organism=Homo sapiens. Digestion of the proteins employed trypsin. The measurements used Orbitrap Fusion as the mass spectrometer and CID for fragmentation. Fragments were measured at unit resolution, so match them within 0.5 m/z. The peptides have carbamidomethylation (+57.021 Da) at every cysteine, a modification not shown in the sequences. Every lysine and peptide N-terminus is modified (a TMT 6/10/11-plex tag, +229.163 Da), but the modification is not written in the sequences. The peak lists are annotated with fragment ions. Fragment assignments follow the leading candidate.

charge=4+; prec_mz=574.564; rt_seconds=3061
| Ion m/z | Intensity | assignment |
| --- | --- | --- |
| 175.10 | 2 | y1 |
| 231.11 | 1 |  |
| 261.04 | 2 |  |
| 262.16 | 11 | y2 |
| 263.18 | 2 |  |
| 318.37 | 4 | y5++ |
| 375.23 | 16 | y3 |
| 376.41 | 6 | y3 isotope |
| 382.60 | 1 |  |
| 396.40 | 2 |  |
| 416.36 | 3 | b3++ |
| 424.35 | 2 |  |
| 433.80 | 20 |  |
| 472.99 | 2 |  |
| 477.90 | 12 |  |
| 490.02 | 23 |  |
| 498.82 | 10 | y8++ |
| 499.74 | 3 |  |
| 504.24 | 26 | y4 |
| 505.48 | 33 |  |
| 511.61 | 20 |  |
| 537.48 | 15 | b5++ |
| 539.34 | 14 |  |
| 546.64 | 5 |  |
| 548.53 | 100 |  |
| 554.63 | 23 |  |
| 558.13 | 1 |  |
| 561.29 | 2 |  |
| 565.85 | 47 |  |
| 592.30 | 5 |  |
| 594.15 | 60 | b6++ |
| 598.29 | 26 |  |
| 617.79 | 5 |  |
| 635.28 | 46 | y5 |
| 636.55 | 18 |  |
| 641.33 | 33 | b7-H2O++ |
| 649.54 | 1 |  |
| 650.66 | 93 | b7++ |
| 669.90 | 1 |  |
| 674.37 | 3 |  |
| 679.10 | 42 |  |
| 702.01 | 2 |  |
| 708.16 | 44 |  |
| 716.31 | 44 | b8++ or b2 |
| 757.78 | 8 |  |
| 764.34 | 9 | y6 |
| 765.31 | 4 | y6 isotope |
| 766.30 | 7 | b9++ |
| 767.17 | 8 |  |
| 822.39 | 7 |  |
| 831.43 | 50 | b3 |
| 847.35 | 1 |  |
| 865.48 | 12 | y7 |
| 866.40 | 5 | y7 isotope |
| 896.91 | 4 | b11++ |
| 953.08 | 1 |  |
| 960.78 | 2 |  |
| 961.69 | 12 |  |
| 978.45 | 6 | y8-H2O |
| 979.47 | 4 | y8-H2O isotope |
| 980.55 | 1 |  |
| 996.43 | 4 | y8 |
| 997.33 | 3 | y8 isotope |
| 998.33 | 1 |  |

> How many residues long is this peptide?
Residue count: 15.

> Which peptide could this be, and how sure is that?
KEDLELIMTEMEISR
Confidence: very high

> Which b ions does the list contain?
b3, b5, b6, b7, b9 and b11.

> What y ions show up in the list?
y1, y2, y3, y4, y5, y6, y7 and y8.